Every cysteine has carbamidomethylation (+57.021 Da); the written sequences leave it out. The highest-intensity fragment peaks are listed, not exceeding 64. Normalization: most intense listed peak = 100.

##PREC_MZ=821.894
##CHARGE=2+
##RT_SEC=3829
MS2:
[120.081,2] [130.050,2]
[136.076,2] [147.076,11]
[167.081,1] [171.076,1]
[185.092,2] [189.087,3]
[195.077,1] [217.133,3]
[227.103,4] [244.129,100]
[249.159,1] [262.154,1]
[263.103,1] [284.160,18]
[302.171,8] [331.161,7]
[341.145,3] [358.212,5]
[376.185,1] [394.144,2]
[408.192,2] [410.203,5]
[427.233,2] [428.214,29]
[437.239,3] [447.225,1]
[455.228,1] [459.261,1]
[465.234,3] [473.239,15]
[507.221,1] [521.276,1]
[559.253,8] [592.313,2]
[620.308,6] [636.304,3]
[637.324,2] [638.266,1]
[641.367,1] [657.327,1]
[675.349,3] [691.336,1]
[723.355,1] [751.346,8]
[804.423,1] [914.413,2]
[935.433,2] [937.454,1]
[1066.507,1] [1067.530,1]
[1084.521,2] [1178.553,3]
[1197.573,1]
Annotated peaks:
147.076 y_1 +Q
244.129 y_2 +P
331.161 y_3 +S
428.214 y_4 +P
559.253 y_5 +M
1178.553 y_10
189.087 b_2 +TS
302.171 b_3 +I
465.234 b_4 +Y
130.050 y_1-NH3
227.103 y_2-NH3
410.203 y_4-H2O
171.076 b_2-H2O
284.160 b_3-H2O
447.225 b_4-H2O
804.423 b_7-H2O
1197.573 b_10-H2O
437.239 a_4
167.081 PS-H2O internal
185.092 PS internal
263.103 DF internal
358.212 PFL internal
376.185 FLD internal
394.144 DFM internal
408.192 YPF internal
473.239 PFLD internal
521.276 IYPF internal
620.308 PFLDF internal
751.346 PFLDFM internal
120.081 imm. F
136.076 imm. Y
Peptide: TSIYPFLDFMPSPQ - 99%
Modified residues: none; Molecular formula: C78H111N15O22S; Calculated mass: 1641.7749 Da; Bond coverage: 8 of 13; Protein match: Biotinidase (BTD, P43251); Residues: 123-136; Taxon: Homo sapiens; Order not fixed by the main ion series: T1-S2, P5-F9

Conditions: Sample source (organism): Homo sapiens. The peptide ions were fragmented by HCD.